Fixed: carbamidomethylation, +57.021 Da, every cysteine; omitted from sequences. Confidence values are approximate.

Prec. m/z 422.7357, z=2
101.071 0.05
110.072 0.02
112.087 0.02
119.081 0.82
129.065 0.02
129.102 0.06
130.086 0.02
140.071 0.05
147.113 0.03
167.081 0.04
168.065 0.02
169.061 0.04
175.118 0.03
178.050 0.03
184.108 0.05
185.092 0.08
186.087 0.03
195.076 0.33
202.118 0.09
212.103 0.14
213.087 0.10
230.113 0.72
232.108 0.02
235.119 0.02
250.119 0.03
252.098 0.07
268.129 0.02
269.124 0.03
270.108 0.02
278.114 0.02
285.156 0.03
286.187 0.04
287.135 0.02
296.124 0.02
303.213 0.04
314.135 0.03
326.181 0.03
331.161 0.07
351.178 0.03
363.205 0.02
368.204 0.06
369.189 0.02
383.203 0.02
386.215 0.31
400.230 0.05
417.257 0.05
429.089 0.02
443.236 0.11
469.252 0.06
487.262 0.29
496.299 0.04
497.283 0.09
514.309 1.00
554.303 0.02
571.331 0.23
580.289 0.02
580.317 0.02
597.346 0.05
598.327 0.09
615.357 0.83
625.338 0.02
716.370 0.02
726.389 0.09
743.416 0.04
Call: TQTPNRK (confident, 99%)
Monoisotopic mass: 843.4563 Da
Precursor mass error: +0.7 ppm
Observed mass: 843.457 Da
Fragment assignments:
| m/z | ion |
|---|---|
| 101.071 | immonium Q |
| 112.087 | immonium R-NH3 |
| 129.102 | y1-H2O |
| 130.086 | y1-NH3 |
| 147.113 | y1 |
| 202.118 | a2 |
| 212.103 | b2-H2O |
| 213.087 | b2-NH3 |
| 230.113 | b2 |
| 286.187 | y2-NH3 |
| 303.213 | y2 |
| 314.135 | b3-NH3 |
| 331.161 | b3 |
| 363.205 | y6-H2O(2+) |
| 368.204 | PNR internal |
| 400.230 | y3-NH3 |
| 417.257 | y3 |
| 469.252 | TPNR internal |
| 496.299 | y4-H2O |
| 497.283 | y4-NH3 |
| 514.309 | y4 |
| 597.346 | y5-H2O |
| 598.327 | y5-NH3 |
| 615.357 | y5 |
| 726.389 | y6-NH3 |
| 743.416 | y6 |

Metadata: organism=Homo sapiens. Recorded for this sample: clinical group: histologically normal; time: adult; material: CD4+ T cells; extract: basic reversed-phase peptide fractionation; method: basic reversed-phase fractionation, LTQ Orbitrap Velos; fraction: 15. The enzyme used for digestion was trypsin. Fragmentation by HCD.